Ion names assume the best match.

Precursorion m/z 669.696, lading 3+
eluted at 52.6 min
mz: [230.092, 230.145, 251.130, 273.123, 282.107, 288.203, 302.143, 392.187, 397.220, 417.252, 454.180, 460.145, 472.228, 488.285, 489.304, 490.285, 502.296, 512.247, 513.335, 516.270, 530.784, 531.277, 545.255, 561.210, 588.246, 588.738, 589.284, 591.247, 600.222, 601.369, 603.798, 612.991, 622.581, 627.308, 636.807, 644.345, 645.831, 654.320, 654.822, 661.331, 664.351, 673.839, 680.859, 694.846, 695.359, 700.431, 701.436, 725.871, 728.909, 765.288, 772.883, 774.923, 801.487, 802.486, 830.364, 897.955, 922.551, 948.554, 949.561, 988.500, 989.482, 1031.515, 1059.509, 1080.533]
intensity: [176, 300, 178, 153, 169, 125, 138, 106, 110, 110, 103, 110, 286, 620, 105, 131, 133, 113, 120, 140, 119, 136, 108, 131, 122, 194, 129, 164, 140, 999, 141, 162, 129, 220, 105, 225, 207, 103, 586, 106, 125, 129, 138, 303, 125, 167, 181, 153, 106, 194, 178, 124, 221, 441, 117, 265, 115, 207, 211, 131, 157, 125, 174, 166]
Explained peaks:
288.203,y2
417.252,y3
488.285,y4
601.369,y5
603.798,b11^2
645.831,y12-H2O^2
654.320,b12^2
694.846,b13-H2O^2
700.431,y6
801.487,y7
897.955,y16^2
948.554,y8
949.561,y8+i
1031.515,a10
1059.509,b10
Rank 1: VLTKPC[+57.0215]DSSAFTVLAELR
Posterior probability: 0.90
Calculated monoisotopic mass: 2006.0507 Da; Bonds covered: 8 of 17; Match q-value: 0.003; Source protein: Mucin-5AC (MUC5AC, P98088); Residues: 459-476; Taxon: Homo sapiens; Peptide ends: one end was not made by the enzyme

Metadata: The study covers Homo sapiens and Sus scrofa domesticus. Digested with trypsin. Instrument of acquisition: Bruker Daltonics timsTOF series.